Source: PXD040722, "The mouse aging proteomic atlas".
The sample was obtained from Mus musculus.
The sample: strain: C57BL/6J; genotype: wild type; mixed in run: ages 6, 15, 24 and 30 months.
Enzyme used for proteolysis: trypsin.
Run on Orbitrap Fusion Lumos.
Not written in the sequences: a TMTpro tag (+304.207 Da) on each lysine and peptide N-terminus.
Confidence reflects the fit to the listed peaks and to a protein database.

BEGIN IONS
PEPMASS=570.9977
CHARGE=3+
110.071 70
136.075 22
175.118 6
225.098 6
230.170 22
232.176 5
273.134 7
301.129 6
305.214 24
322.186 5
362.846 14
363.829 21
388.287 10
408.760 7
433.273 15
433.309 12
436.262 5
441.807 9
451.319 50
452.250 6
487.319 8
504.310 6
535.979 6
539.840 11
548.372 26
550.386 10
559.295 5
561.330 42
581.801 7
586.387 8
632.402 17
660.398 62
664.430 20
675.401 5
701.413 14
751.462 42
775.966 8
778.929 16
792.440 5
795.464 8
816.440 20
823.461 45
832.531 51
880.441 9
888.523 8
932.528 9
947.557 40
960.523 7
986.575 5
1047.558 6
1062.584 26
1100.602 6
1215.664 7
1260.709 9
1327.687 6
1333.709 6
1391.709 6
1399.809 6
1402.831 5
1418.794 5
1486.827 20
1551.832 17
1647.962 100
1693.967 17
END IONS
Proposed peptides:
#1 QAGVYHSNVK [firm]
PTMs: only the fixed ones; Formula: C64[13C]14H125N17[15N]4O21; Mass error: +0.2 ppm; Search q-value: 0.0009; Organism: Mus musculus; Precursor neutral mass: 1709.971 Da; Order taken from the database: none
Ions assigned: y1 +K 451.319, y2 +V 550.386, y3 +N 664.430, y4 +S 751.462, y5 +H 888.523, b1 +Q 433.273, b2 +A 504.310, b3 +G 561.330, b4 +V 660.398, b5 +Y 823.461, b6 +H 960.523, b7 +S 1047.558, y1-18 433.309, y9-18 1260.709, a4 632.402, a5 795.464, a6 932.528, imm(H) 110.071, imm(Y) 136.075, whole tag 305.214